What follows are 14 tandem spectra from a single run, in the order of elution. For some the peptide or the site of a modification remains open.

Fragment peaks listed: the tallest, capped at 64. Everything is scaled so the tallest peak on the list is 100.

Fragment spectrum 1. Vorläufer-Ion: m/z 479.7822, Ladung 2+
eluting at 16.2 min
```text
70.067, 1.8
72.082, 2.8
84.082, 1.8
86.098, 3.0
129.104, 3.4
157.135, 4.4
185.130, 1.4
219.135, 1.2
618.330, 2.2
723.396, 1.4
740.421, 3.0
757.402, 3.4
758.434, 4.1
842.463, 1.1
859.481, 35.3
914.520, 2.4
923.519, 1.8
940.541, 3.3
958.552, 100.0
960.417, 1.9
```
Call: ALREGGRTV, 0.80
Peak assignments:
y2	219.135
y6	618.330
b2	185.130
b7	740.421
y7-NH3	757.402
b7-NH3	723.396
a2	157.135
Imm-V	72.082
Imm-L/I	86.098

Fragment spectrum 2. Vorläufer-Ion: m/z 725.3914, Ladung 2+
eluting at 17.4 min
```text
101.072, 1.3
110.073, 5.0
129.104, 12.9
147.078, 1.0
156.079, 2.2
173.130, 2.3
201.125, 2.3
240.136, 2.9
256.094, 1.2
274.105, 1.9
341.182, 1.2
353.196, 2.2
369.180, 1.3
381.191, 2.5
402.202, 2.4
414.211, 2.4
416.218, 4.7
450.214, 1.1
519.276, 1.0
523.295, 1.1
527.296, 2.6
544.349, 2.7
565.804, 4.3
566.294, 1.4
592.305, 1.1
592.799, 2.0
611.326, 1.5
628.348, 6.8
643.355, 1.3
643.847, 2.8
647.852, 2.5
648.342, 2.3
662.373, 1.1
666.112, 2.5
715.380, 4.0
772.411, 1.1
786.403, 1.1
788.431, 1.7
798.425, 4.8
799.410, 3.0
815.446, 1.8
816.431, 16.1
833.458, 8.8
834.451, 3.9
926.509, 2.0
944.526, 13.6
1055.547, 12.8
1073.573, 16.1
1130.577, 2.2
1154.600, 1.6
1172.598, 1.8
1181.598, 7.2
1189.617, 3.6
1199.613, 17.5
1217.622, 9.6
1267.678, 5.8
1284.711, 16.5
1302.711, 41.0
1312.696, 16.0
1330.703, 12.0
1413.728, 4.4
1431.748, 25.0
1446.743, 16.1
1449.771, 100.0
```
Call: QERITSTKEGSIT, 0.99
Molecular formula: C59H104N18O24
Bond coverage: 10 of 12
Peak assignments:
b3	414.211
b4	527.296
b5	628.348
b6	715.380
b7	816.431
b8	944.526
b9	1073.573
b10	1130.577
b10²⁺	565.804
b11	1217.622
b12	1330.703
b5-NH3	611.326
b7-H2O	798.425
b7-NH3	799.410
b8-H2O	926.509
b9-H2O	1055.547
b11-H2O	1199.613
b12-H2O	1312.696
a1	101.072
a7	788.431
a12	1302.711
parent	1449.771
internal EGS-H2O	256.094
internal EGS	274.105
internal KEGS	402.202
internal TKEG	416.218

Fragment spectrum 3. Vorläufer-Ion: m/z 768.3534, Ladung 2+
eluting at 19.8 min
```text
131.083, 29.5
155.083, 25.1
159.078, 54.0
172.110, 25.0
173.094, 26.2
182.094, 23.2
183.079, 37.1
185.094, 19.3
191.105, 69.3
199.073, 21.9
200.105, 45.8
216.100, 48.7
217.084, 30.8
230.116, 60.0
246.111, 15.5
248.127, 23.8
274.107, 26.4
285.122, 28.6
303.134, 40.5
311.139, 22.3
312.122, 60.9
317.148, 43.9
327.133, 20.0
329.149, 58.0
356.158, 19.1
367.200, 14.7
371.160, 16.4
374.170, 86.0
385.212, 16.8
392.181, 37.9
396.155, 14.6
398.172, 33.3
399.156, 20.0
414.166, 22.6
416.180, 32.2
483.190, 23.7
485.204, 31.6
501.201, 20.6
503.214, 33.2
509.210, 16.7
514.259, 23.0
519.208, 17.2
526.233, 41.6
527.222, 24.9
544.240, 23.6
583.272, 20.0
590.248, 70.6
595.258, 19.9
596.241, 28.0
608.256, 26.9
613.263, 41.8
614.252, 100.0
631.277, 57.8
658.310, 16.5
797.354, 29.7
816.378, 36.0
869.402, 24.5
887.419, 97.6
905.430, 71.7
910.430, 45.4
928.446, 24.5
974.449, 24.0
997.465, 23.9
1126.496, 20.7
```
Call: QAESQSPSLSEGSGTA, 0.99
Molecular formula: C60H98N18O29
Bond coverage: 9 of 15
Peak assignments:
y2	191.105
y3	248.127
y5	392.181
y7	608.256
y10	905.430
b2	200.105
b3	329.149
b4	416.180
b5	544.240
b6	631.277
b9	928.446
y2-H2O	173.094
y3-H2O	230.116
y4-H2O	317.148
y5-H2O	374.170
y6-H2O	503.214
y7-H2O	590.248
y10-H2O	887.419
y11-H2O	974.449
b2-H2O	182.094
b2-NH3	183.079
b3-H2O	311.139
b3-NH3	312.122
b4-H2O	398.172
b4-NH3	399.156
b5-H2O	526.233
b6-H2O	613.263
b6-NH3	614.252
b8-H2O	797.354
b9-H2O	910.430
b10-H2O	997.465
a2	172.110
internal GT-CO	131.083
internal GT	159.078
internal SP	185.094
internal ES-H2O	199.073
internal SQ	216.100
internal ES	217.084
internal SGT	246.111
internal SEG	274.107
internal SQS-H2O	285.122
internal SQS	303.134
internal SPSL	385.212
internal PSLSE	514.259

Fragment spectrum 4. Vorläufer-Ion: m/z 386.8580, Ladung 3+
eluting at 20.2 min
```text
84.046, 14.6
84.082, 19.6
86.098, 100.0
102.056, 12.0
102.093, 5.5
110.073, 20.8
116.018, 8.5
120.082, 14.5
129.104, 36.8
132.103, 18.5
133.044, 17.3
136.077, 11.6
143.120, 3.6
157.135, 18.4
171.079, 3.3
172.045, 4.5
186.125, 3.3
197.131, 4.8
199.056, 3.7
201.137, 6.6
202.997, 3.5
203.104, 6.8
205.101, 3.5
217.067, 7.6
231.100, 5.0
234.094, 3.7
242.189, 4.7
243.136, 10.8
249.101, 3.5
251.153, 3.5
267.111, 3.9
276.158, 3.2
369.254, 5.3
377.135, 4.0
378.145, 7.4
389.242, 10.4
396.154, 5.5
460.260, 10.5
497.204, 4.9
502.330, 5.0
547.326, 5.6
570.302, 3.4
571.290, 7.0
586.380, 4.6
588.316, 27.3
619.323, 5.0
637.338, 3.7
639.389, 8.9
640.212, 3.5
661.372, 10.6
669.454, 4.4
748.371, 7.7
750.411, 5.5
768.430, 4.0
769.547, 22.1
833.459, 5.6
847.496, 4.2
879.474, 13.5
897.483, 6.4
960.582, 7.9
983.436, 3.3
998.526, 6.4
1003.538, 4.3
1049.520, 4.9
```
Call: C(+57.02)TEEHIKEL, 0.99
Molecular formula: C48H79N13O18S
Bond coverage: 7 of 8
Peak assignments:
y1	132.103
y3	389.242
y4	502.330
y5	639.389
y6	768.430
y7	897.483
y8	998.526
y2-H2O	243.136
y6-H2O	750.411
y7-H2O	879.474
a1	133.044
a2	234.094
internal EEH-H2O	378.145
internal EEH	396.154
internal TEEH	497.204
Imm-E-H2O	84.046
Imm-K-NH3	84.082
Imm-L/I	86.098
Imm-E	102.056
Imm-H	110.073

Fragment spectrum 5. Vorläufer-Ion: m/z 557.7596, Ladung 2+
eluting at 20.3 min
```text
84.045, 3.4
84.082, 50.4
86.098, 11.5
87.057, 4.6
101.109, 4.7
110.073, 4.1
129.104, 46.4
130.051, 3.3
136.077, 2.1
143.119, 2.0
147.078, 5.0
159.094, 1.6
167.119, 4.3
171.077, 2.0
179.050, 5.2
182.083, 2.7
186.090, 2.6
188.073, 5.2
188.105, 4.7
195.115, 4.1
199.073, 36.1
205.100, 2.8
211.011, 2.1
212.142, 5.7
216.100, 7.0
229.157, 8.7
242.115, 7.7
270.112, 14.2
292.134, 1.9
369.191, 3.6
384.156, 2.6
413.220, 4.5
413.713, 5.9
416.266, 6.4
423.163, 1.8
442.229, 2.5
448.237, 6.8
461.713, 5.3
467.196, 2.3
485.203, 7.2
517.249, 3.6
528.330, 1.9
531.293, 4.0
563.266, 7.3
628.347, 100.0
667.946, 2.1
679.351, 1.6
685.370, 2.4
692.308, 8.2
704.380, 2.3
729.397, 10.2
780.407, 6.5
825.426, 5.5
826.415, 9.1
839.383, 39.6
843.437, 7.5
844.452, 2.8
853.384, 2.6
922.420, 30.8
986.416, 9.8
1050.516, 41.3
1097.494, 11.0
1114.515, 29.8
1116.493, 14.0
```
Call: KM(+15.99)FEDRLC(+57.02), 0.99
Molecular formula: C46H75N13O15S2
Bond coverage: 7 of 7
Peak assignments:
y1	179.050
y2	292.134
y3	448.237
y4	563.266
y5	692.308
y6	839.383
y7	986.416
y7-CH4SO	922.420
b2-CH4SO	212.142
a1	101.109
parent	1114.515
Imm-E-H2O	84.045
Imm-K-NH3	84.082
Imm-L/I	86.098

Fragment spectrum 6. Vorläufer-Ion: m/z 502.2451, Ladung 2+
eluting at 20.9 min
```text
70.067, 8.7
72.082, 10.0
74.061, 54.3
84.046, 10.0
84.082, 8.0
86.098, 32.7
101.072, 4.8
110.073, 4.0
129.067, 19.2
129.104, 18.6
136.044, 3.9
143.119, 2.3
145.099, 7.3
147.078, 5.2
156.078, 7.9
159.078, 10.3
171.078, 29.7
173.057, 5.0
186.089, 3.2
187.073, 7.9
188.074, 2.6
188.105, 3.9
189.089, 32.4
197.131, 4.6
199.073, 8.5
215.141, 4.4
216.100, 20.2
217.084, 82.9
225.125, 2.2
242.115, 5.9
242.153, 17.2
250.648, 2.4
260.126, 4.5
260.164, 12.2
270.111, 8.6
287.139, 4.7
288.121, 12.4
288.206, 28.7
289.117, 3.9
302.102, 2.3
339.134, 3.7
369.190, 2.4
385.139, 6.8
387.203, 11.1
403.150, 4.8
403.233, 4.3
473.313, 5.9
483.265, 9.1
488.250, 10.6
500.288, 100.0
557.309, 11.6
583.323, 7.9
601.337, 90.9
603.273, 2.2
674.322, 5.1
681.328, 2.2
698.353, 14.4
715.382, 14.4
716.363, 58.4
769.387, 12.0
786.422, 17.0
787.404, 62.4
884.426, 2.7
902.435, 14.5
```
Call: TN(+0.98)AN(+0.98)TPDRL, 0.99
Molecular formula: C40H66N12O18
Bond coverage: 7 of 8
Peak assignments:
y2	288.206
y3	403.233
y4	500.288
y4²⁺	250.648
y5	601.337
y6	716.363
y7	787.404
y8	902.435
b2	217.084
b3	288.121
b4	403.150
y4-NH3	483.265
y5-H2O	583.323
y6-H2O	698.353
y7-H2O	769.387
y8-H2O	884.426
b2-H2O	199.073
b3-H2O	270.111
b4-H2O	385.139
a1	74.061
a2	189.089
a3	260.126
internal N(+0.98)A-CO	159.078
internal N(+0.98)A	187.073
internal N(+0.98)AN(+0.98)	302.102
internal PDR	369.190
Imm-P	70.067
Imm-L/I	86.098
internal N(+0.98)A+i	188.074

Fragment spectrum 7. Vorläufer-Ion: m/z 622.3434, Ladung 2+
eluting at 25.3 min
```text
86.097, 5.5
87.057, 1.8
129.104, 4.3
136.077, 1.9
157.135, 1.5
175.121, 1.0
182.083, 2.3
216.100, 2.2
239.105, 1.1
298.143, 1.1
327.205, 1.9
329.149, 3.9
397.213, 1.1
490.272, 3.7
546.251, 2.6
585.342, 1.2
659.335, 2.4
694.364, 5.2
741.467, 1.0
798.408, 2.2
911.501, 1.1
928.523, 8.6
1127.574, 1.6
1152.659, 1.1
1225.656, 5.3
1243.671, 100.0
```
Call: VSEIRLPNC(+57.02)R, 0.90
Molecular formula: C51H90N18O16S
Bond coverage: 4 of 9
Peak assignments:
y1	175.121
y4	546.251
y5	659.335
y7	928.523
b5	585.342
y6-NH3	798.408
y7-NH3	911.501
y9-NH3	1127.574
b3-H2O	298.143
parent	1243.671
Imm-L/I	86.097
Imm-N	87.057

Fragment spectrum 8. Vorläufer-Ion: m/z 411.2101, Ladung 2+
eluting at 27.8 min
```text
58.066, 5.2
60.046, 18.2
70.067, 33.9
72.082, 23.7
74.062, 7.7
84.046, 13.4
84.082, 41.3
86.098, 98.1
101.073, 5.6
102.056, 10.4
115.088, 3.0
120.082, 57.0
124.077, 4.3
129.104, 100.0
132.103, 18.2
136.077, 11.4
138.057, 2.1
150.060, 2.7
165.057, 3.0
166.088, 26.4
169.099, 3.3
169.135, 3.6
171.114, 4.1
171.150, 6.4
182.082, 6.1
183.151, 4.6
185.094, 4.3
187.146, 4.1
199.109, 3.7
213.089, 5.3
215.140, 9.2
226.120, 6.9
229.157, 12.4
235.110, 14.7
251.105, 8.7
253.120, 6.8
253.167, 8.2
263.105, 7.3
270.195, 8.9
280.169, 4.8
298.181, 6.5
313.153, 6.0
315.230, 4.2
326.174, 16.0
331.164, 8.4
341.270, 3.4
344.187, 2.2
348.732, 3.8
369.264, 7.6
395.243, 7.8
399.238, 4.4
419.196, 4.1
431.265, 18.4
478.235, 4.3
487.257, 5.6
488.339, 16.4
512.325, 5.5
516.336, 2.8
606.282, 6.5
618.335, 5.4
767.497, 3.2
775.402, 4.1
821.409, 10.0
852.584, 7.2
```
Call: SKDFDPL, 0.60 / KSDFEVP, 0.20 / KDSFDLP, 0.10
Different peptides fit this precursor.
Peak assignments, taking the likeliest candidate:
y1	132.103
y2	229.157
y3	344.187
y5	606.282
b3	331.164
b4	478.235
y3-H2O	326.174
b2-NH3	199.109
b3-H2O	313.153
a1	60.046
parent	821.409
Imm-P	70.067
Imm-K-NH3	84.082
Imm-L/I	86.098
Imm-F	120.082

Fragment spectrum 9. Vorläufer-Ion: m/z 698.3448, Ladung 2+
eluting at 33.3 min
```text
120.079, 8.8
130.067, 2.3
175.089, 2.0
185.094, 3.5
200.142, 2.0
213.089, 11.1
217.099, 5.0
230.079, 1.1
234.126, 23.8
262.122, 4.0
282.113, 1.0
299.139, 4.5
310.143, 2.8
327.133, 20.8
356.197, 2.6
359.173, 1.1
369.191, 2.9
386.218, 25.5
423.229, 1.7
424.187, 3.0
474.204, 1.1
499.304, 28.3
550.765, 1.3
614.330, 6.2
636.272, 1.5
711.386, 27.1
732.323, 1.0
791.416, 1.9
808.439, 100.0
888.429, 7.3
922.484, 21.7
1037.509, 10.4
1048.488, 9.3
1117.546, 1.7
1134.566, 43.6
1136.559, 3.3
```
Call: NFPDNPPDIPGGR, 0.99
Molecular formula: C61H90N18O20
Bond coverage: 8 of 12
Peak assignments:
y4	386.218
y5	499.304
y6	614.330
y7	711.386
y7²⁺	356.197
y8	808.439
y9	922.484
y10	1037.509
y11	1134.566
b2	262.122
b3	359.173
b4	474.204
y4-NH3	369.191
y8-NH3	791.416
y11-NH3	1117.546
a2	234.126
internal PD-CO	185.094
internal PD	213.089
internal DN	230.079
internal PPD	310.143
internal PDN	327.133
internal PPDI	423.229
internal PDNP	424.187
internal PDNPPD	636.272

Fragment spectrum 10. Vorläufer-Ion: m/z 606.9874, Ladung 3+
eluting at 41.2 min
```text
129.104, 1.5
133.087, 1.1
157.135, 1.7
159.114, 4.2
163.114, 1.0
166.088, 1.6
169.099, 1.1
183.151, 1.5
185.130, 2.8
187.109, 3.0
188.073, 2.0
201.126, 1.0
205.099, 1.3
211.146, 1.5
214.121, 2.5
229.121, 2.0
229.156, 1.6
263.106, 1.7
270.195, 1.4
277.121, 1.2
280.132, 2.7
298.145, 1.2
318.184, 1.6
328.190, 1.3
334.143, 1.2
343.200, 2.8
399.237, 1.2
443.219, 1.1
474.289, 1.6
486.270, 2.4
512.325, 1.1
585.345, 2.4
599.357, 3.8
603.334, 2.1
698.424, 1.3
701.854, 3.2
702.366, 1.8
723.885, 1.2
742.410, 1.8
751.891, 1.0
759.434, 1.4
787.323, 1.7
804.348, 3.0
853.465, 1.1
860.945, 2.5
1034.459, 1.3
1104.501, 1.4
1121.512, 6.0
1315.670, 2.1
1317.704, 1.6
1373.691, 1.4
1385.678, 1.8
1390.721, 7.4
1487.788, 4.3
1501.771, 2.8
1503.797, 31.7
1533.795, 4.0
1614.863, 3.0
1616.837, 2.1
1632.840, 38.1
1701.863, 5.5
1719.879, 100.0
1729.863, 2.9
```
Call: VSEIRLPNC(+47.98)RERIW, 0.85
Molecular formula: C77H127N25O24S
Bond coverage: 11 of 13
Peak assignments:
y1	205.099
y2	318.184
y3	474.289
y4	603.334
y5	759.434
y8	1121.512
y10	1390.721
y11	1503.797
y12	1632.840
y13	1719.879
b2	187.109
b5	585.345
b6	698.424
b12	1501.771
b13	1614.863
y5-NH3	742.410
y8-NH3	1104.501
y10-NH3	1373.691
y13-H2O	1701.863
b2-H2O	169.099
b3-H2O	298.145
a2	159.114
internal LP-CO	183.151
internal LP	211.146
internal IR	270.195
internal EIR	399.237
internal SEIR	486.270
internal EIRL	512.325
internal PNC(+47.98)RER	804.348

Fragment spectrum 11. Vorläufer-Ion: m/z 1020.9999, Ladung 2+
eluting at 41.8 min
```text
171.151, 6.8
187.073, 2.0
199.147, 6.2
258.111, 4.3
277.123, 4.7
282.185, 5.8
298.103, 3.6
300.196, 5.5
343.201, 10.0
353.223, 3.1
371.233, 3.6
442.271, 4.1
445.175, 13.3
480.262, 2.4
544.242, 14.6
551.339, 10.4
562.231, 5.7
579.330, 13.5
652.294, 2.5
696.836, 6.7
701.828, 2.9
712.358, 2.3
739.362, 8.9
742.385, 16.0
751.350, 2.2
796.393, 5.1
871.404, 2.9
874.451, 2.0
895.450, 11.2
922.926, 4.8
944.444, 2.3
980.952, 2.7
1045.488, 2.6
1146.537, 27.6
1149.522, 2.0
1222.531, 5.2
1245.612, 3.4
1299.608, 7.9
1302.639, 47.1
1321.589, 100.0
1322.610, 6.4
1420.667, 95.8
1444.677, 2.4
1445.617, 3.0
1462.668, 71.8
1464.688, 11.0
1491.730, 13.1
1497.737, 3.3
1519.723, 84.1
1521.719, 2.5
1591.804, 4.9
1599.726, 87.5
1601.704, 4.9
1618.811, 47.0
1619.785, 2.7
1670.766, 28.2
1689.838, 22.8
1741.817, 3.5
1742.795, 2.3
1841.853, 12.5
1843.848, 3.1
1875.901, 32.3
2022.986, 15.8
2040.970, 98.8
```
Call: VVTAAHC(+57.02)GVTTSDVVVAGEF plus a sodium ion in place of a proton (+21.982 Da), site not determined, 0.90
Peak assignments:
y4	445.175
y5	544.242
y7	742.385
y9	944.444
y10	1045.488
y11	1146.537
y12	1245.612
y13	1302.639
y14	1462.668
y15	1599.726
y16	1670.766
y17	1741.817
y17²⁺	871.404
b2	199.147
b3	300.196
b4	371.233
b5	442.271
b6	579.330
b7	739.362
b8	796.393
b9	895.450
b13	1299.608
b15	1497.737
b19	1875.901
b3-H2O	282.185
b4-H2O	353.223
a2	171.151
a6	551.339
internal HC(+57.02)	298.103
internal VTAA	343.201

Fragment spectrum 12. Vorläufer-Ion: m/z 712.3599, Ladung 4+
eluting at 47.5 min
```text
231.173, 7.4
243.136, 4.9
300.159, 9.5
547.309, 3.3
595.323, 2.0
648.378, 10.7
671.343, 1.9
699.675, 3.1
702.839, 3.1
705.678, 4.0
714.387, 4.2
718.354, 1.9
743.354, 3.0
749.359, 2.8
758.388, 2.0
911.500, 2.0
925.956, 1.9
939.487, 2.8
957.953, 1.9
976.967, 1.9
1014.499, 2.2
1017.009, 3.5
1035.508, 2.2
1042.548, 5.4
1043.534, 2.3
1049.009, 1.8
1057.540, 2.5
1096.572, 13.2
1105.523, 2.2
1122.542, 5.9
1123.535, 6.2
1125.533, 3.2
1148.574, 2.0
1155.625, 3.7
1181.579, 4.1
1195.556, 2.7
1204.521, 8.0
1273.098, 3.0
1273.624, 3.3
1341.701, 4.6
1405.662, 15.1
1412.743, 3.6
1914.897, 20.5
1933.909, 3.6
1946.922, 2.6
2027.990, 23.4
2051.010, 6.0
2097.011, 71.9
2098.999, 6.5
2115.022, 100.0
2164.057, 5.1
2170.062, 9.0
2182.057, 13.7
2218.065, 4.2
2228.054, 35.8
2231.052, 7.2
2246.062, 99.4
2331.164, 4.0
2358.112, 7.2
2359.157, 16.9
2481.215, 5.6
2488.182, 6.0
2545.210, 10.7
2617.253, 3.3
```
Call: IADKHNM(+15.99)LGGC(+47.98)PKERAEISMLEGAVL, 0.40
Peak assignments:
y2	231.173
y17²⁺	925.956
b3	300.159
b8	939.487
b11	1204.521
b17	1914.897
b17²⁺	957.953
b18	2027.990
b18²⁺	1014.499
b19	2115.022
b19³⁺	705.678
b20	2246.062
b20²⁺	1123.535
b20³⁺	749.359
b21	2359.157
b22	2488.182
b23	2545.210
b23²⁺	1273.098
y7-H2O	714.387
b5-H2O	547.309
b10-H2O	1035.508
b19-CH4SO	2051.010
b19-H2O	2097.011
b19-H2O²⁺	1049.009
b20-CH4SO	2182.057
b20-H2O	2228.054
b23-CH4SO	2481.215
a20	2218.065
a21	2331.164
internal EI	243.136

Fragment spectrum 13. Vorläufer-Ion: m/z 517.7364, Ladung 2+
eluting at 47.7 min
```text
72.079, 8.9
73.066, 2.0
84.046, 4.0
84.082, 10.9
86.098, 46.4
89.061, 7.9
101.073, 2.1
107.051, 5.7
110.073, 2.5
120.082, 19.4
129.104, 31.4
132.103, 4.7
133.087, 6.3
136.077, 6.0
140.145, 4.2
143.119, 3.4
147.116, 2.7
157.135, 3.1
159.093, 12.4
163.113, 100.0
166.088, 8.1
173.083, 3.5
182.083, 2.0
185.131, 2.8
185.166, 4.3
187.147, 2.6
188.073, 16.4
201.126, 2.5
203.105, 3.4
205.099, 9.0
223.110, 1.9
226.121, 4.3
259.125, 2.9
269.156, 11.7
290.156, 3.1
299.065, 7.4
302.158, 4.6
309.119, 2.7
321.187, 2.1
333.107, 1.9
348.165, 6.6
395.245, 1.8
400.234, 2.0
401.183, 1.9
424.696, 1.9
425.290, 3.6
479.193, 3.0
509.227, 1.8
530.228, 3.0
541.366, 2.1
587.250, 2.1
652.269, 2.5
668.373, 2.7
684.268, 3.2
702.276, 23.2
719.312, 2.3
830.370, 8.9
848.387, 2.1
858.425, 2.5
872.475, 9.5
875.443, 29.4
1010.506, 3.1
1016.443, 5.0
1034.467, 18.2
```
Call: ERDEGDKW, 0.85
Molecular formula: C43H63N13O17
Bond coverage: 5 of 7
Peak assignments:
y1	205.099
b3	401.183
b4	530.228
b5	587.250
b6	702.276
b7	830.370
b6-H2O	684.268
parent-NH3²⁺	509.227
parent	1034.467
Imm-E-H2O	84.046
Imm-K-NH3	84.082
Imm-W	159.093

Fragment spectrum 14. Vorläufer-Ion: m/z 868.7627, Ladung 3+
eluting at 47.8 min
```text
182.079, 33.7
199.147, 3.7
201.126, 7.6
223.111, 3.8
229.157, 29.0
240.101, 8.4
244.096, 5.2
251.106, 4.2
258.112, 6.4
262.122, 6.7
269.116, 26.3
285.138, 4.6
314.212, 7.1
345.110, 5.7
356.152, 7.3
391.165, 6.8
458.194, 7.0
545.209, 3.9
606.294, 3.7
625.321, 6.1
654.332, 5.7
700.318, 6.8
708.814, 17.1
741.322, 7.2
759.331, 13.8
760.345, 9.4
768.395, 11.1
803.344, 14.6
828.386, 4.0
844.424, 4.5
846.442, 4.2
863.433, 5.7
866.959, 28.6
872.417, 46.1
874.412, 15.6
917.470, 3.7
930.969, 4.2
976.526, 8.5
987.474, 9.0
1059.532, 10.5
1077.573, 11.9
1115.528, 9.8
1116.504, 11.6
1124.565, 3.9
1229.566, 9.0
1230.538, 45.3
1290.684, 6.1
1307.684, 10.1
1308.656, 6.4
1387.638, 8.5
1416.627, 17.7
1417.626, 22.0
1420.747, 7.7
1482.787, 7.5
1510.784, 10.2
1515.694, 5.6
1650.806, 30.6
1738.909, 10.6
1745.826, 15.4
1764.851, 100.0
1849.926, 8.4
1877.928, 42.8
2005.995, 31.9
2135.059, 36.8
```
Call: FNEKSKELTTEIDN(+0.98)NIEQISSY via the M+1 peak, 0.90
Molecular formula: C112H175N27O44
Bond coverage: 15 of 21
Peak assignments:
y2	269.116
y3	356.152
b2	262.122
b3	391.165
b5	606.294
b7	863.433
b8	976.526
b9	1077.573
b11	1307.684
b11²⁺	654.332
b12	1420.747
b13²⁺	768.395
b14	1650.806
b15	1764.851
b16	1877.928
b18	2135.059
b19²⁺	1124.565
y2-H2O	251.106
b15-NH3²⁺	874.412
b16-NH3²⁺	930.969
internal DN(+0.98)N	345.110
internal IDN(+0.98)N	458.194

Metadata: Species of origin: Malus domestica. Recorded for this sample: extract: in-gel chymotrypsin digest. The protease used was chymotrypsin. Analysis was carried out on Q Exactive.